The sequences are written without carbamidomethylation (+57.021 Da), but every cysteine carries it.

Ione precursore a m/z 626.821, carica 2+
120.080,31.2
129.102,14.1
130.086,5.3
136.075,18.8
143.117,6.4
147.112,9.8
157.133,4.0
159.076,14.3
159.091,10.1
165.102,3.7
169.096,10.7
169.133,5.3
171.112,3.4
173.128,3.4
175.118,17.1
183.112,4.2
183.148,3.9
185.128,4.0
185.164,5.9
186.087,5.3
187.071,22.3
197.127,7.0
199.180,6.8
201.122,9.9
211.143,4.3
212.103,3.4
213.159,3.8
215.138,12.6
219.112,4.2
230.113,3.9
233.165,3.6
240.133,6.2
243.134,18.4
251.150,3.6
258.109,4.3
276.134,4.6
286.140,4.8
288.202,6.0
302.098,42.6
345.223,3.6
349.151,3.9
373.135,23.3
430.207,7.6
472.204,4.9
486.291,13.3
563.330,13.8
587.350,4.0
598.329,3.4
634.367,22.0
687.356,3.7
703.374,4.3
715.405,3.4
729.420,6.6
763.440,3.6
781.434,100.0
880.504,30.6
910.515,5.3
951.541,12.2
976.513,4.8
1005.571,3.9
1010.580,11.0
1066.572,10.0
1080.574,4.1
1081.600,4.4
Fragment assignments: 175.118 y1 +R | 288.202 y2 +L | 563.330 y4 +FQ | 634.367 y5 +A | 781.434 y6 +F | 880.504 y7 +V | 951.541 y8 +A | 1066.572 y9 +D | 187.071 b2 +DA | 302.098 b3 +D | 373.135 b4 +A | 472.204 b5 +V | 159.076 a2 | 143.117 int. AV-CO | 171.112 int. AV | 219.112 int. FA | 258.109 int. ADA | 276.134 int. FQ | 286.140 int. DAV | 120.080 F immonium
Putative peptide: DADAVFAFQLR - 0.99
Modifications: none | Molecular formula: C57H85N15O17 | Calculated monoisotopic mass: 1251.6248 Da | Matched intensity: 57% | Backbone bonds with an ion: 8 of 10 | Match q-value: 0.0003 | Order not fixed by the main ion series: D1-A2, F8-Q9

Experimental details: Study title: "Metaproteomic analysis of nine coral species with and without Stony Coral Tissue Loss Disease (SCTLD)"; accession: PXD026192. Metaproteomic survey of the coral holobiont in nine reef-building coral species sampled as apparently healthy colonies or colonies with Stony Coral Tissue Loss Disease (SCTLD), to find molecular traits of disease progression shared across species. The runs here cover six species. Experimental condition: organism: Dichocoenia stokesii; material: coral nubbin (tissue with skeleton). The protease used was trypsin. The measurements were made on Orbitrap Fusion Lumos.